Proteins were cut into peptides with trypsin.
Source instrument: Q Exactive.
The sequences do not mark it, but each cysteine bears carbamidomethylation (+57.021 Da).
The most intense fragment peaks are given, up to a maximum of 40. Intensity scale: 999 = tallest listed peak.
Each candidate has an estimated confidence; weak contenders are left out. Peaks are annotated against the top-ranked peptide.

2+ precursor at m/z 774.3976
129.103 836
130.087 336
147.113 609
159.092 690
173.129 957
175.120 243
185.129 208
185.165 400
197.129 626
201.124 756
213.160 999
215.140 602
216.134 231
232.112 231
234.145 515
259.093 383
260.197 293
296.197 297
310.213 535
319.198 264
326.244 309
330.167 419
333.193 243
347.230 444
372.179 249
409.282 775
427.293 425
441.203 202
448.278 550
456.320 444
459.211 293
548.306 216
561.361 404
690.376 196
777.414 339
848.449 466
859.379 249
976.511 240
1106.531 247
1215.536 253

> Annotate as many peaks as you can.
147.113 y1+ +K; 319.198 y3+ +TA; 548.306 y6+ +SAA; 690.376 y8+ +AA; 777.414 y9+ +S; 848.449 y10+ +A; 976.511 y11+ +Q; 201.124 b2+ +SL; 330.167 b3+ +E; 459.211 b4+ +E; 129.103 y1-H2O+; 130.087 y1-NH3+; 441.203 b4-H2O+; 173.129 a2+; 372.179 int LEE

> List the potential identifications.
1. SLEELQASAASAATAK [0.99]

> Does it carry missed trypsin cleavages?
It has none.

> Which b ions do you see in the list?
b2, b3 and b4.

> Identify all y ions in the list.
y1, y3, y6, y8, y9, y10 and y11.